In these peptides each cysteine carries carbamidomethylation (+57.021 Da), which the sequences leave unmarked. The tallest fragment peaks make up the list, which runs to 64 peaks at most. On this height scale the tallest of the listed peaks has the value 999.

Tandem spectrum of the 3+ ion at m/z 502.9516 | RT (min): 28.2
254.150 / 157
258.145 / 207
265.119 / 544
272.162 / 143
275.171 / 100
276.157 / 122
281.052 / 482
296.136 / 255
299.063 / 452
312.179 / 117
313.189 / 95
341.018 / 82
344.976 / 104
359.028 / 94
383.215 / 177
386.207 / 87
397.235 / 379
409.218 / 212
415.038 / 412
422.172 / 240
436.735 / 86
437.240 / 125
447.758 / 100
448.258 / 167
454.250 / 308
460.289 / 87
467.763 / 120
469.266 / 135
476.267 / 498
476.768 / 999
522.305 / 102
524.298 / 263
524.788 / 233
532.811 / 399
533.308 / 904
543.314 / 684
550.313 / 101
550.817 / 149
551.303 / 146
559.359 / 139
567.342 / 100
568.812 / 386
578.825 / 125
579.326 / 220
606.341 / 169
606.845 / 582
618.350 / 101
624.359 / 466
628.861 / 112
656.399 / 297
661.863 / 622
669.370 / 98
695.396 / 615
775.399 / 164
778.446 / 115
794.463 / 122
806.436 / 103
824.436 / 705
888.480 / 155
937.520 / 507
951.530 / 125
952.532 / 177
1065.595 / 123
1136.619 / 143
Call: AISVAQLEAGLAAHR [0.99]
Mods: none; Molecular formula: C65H111N21O20; Monoisotopic mass: 1505.8314 Da; Matched intensity: 34%; Bonds covered: 12 of 14; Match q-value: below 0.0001; Protein match: General secretion protein E N-terminal domain protein (MXAN_6863, Q1CX93); Observed mass: 1505.833 Da; Order taken from the database: A1-I2, H14-R15
Assigned peaks:
312.179 → y2
383.215 → y3
454.250 → y4
567.342 → y5
624.359 → y6
695.396 → y7
824.436 → y8
937.520 → y9
469.266 → y9++
1065.595 → y10
1136.619 → y11
568.812 → y11++
618.350 → y12++
661.863 → y13++
272.162 → b3
550.313 → y5-NH3
806.436 → y8-H2O
524.788 → y10-NH3++
254.150 → b3-H2O
258.145 → int SVA
313.189 → int AQL
386.207 → int SVAQ

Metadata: Sample organism: Myxococcus xanthus DK 1622. Conditions of this sample: strain: DK1622 background; material: cells. enzyme=trypsin. These are HCD spectra acquired on Orbitrap Exploris 480.